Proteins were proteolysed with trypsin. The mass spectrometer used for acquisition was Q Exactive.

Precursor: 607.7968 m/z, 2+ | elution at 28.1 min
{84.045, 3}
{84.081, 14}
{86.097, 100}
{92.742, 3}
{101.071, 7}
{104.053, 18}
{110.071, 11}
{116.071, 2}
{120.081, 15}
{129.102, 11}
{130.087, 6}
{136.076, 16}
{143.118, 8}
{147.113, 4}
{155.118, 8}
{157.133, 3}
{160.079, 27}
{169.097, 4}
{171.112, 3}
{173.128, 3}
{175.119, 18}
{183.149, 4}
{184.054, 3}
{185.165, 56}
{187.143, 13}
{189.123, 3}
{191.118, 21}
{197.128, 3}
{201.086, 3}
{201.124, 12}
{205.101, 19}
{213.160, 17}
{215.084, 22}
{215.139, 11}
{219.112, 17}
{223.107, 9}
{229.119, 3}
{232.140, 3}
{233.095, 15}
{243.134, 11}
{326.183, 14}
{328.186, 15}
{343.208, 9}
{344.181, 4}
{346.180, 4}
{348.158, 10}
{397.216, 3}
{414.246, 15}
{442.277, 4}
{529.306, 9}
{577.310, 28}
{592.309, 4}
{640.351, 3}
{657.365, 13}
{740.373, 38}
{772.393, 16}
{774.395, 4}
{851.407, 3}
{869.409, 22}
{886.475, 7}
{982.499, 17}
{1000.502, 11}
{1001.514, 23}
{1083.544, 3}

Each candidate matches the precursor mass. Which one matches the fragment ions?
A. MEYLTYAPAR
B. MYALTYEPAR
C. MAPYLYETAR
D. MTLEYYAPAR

D. In terms of matched b and y ions, the counts are 5 for A, 3 for B, 2 for C and 10 for D.

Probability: 0.99
Peak assignments: {"175.119": "y1", "343.208": "y3", "414.246": "y4", "577.310": "y5", "740.373": "y6", "869.409": "y7", "982.499": "y8", "1083.544": "y9", "233.095": "b2", "346.180": "b3", "326.183": "y3-NH3", "397.216": "y4-NH3", "851.407": "y7-H2O", "215.084": "b2-H2O", "205.101": "a2", "169.097": "AP internal", "187.143": "TL-CO internal", "197.128": "TL-H2O internal", "215.139": "TL internal", "243.134": "LE internal", "344.181": "TLE internal", "84.045": "imm(E-H2O)", "86.097": "imm(L/I)", "104.053": "imm(M)", "136.076": "imm(Y)"}
Likely also present: VIDIDQSPIGR, 2+, precursor 606.83. Ions: b2 213.160, y2 232.140, b3 328.186, y4 442.277, y5 529.306, y6 657.365, y7 772.393, y9 1000.502